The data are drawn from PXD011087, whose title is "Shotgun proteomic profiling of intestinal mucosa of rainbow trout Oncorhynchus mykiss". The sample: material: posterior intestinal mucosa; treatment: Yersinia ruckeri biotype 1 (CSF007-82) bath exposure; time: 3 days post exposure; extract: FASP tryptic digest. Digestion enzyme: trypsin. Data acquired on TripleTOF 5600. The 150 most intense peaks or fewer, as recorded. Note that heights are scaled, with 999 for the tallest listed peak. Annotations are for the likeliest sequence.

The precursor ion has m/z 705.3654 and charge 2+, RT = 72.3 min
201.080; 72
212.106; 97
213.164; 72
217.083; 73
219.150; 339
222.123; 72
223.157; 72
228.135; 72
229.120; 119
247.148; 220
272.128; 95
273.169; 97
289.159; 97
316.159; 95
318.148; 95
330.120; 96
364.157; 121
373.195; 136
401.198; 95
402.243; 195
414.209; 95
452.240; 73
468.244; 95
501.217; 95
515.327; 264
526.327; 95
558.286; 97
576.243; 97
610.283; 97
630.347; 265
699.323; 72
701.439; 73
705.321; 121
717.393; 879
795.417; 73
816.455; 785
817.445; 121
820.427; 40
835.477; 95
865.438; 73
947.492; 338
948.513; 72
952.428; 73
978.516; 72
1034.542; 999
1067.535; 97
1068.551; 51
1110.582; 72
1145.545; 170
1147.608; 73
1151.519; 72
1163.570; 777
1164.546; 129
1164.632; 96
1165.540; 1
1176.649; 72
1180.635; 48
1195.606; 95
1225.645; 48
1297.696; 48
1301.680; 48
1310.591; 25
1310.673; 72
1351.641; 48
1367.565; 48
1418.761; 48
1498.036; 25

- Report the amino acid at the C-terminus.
  R, arginine.

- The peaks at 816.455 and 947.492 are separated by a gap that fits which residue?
  The gap equals 131.037 and corresponds to methionine (M), which has a residue mass of 131.040.

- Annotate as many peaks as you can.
  y2 +NR at 289.159 | y3 +L at 402.243 | y4 +L at 515.327 | y5 +D at 630.347 | y6 +S at 717.393 | y7 +V at 816.455 | y8 +M at 947.492 | y9 +S at 1034.542 | y10 +E at 1163.570 | b2 +VF at 247.148 | y10-H2O at 1145.545 | b5-H2O at 576.243 | a2 at 219.150 | internal ES at 217.083 | internal LN at 228.135 | internal SMV at 318.148

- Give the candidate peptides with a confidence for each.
  VFESMVSDLLNR
Confidence in the match: probable

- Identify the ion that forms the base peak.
  The ion y9 gives the peak at m/z 1034.542; it corresponds to the last 9 residues (SMVSDLLNR), charge 1+.